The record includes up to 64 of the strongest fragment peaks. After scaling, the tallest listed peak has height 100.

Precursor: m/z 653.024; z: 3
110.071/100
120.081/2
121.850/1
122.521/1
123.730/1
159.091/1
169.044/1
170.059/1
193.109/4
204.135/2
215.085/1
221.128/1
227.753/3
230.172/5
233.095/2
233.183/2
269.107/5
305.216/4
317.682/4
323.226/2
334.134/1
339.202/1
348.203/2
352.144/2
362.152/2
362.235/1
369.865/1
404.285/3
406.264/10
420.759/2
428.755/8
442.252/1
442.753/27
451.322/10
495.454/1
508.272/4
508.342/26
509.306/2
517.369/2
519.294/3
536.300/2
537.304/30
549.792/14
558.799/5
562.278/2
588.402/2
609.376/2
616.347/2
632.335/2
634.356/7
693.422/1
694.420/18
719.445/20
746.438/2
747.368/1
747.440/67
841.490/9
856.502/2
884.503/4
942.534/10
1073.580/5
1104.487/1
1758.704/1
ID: (+304.21)-TMPLHMTFWGK(+304.21) [0.90]
Molecular formula: C79[13C]14H143N17[15N]4O20S2
Theoretical neutral mass: 1956.0611 Da
Share of listed intensity explained: 85%
Bonds covered: 10 of 10
Protein: Helicase-like transcription factor (HLTF, Q14527)
Location: 143-153
Precursor neutral mass: 1956.050 Da
Order not shown by the fragments: none
Annotated peaks: 110.071 immonium H, 120.081 immonium F, 159.091 immonium W, 215.085 MT-H2O internal, 233.095 MT internal, 269.107 HM internal, 305.216 whole tag, 339.202 y3-NH3++, 348.203 PLH internal, 406.264 b1, 442.753 b5++, 451.322 y1, 508.272 b6++, 508.342 y2, 509.306 a2, 519.294 b2-H2O, 537.304 b2, 549.792 b7-H2O++, 558.799 b7++, 616.347 b3-H2O, 632.335 b8++, 634.356 b3, 694.420 y3, 719.445 a4, 747.440 b4, 841.490 y4, 856.502 a5, 884.503 b5, 942.534 y5, 1073.580 y6

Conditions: Organism: Homo sapiens. The sample: material: cells. Digest: trypsin. Dissociation method: HCD.